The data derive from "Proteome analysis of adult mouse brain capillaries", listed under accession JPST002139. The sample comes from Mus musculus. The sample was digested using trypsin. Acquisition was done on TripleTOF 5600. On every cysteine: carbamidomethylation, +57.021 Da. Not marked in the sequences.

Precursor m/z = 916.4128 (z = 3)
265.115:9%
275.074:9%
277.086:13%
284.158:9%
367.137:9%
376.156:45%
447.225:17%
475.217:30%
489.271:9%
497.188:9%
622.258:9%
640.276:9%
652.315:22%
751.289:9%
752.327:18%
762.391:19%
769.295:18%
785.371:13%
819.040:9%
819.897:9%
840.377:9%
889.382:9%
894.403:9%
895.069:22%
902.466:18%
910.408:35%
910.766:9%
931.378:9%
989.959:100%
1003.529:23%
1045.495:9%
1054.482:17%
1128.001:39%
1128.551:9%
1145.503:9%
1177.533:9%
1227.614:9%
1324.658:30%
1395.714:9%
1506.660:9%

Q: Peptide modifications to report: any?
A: Yes, this peptide has oxidation on M5.

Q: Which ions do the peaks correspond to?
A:
652.315	y4
902.466	y6 +HI
1003.529	y7 +T
1227.614	y9 +SH
1324.658	y10 +P
1395.714	y11 +A
762.391	y13++ +GA
819.897	y14++ +D
989.959	y17++ +PDQ
1054.482	y18++ +E
1128.001	y19++ +M[Oxidation]
1177.533	y20++ +V
819.040	y21+++ +T
640.276	b5
769.295	b6 +E
1045.495	y18-H2O++
376.156	b3-H2O
475.217	b4-H2O
622.258	b5-H2O
751.289	b6-H2O
265.115	a2
910.408	prec-H2O+++
277.086	internal-M[Oxidation]E

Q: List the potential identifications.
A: EYTVM[Oxidation]EPDQDGAAPSHTHIYQWR
Reliability: 0.99